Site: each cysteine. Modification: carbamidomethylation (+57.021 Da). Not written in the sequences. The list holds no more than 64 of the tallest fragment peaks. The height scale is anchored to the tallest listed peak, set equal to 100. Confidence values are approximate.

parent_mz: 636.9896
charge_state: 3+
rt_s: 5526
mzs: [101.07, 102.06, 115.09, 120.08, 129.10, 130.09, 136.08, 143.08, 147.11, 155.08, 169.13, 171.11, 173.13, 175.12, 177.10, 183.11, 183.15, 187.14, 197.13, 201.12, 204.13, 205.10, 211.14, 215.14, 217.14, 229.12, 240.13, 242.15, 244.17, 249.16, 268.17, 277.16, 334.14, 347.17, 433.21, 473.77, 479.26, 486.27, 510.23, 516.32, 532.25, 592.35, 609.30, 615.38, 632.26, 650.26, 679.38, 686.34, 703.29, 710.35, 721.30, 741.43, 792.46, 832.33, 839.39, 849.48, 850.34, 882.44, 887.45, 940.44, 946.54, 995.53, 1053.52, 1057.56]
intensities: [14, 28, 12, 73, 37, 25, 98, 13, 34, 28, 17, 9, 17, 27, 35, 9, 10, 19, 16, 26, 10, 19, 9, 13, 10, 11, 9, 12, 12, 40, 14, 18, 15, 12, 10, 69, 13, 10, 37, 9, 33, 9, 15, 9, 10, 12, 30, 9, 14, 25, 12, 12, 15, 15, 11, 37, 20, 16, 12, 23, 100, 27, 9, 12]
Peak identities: 147.11 -> y1 | 183.11 -> y3++ | 479.26 -> y4 | 240.13 -> y4++ | 592.35 -> y5 | 679.38 -> y6 | 792.46 -> y7 | 849.48 -> y8 | 946.54 -> y9 | 473.77 -> y9++ | 650.26 -> b7 | 721.30 -> b8 | 850.34 -> b9 | 129.10 -> y1-H2O | 130.09 -> y1-NH3 | 201.12 -> y2-NH3 | 632.26 -> b7-H2O | 703.29 -> b8-H2O | 832.33 -> b9-H2O | 242.15 -> int GLA | 268.17 -> int IPG | 102.06 -> imm(E) | 120.08 -> imm(F)
Proposed peptide: SMM(+15.99)GGGLAEIPGLSINFAK [likely, 65%] / SM(+15.99)MGGGLAEIPGLSINFAK [long shot, 35%]
From protein: Peroxisomal multifunctional enzyme type 2 (HSD17B4, P51659)
Protein positions: 385-403
Species: Homo sapiens
Measured neutral mass: 1907.947 Da

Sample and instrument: Sample organism: Homo sapiens. Sample conditions: material: bladder tissue; method: LC-MS/MS, Q Exactive HF. Cleavage enzyme: trypsin. Fragmentation was carried out by HCD.